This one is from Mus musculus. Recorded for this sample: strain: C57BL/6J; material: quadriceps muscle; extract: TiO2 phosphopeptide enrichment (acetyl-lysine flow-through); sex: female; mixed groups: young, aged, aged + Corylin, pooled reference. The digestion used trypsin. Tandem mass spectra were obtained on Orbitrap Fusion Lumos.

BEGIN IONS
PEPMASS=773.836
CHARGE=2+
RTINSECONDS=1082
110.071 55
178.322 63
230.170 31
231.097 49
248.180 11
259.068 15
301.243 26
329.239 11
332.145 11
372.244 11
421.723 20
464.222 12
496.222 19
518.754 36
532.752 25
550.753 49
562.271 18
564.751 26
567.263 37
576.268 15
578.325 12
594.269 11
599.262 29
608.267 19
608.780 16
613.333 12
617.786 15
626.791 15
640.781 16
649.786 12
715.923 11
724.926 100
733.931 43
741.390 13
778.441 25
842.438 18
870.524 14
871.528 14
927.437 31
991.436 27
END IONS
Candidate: [TMT6plex]-VM[Oxidation]HTQC[Methylthio]HSTPD - 95%
Modified residues: a TMT 6/10/11-plex tag on the N-terminus, oxidation on M2 and methylthio (MMTS) blocking on C6; Molecular formula: C59[13C]4H100N17[15N]O21S3; Share of listed intensity explained: 42%; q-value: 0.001; Cleavage: one end was not made by the enzyme; Order not fixed by the main ion series: M2-H3, T4-Q5, P10-D11
Annotation: 110.071 immonium H, 230.170 intact tag, 231.097 y2, 301.243 a1, 329.239 b1, 332.145 y3, 421.723 b5++, 496.222 b6++, 564.751 b7++, 599.262 b8-H2O++, 608.267 b8++, 613.333 b3, 649.786 b9-H2O++, 778.441 b5-CH4SO, 842.438 b5, 927.437 b6-CH4SO, 991.436 b6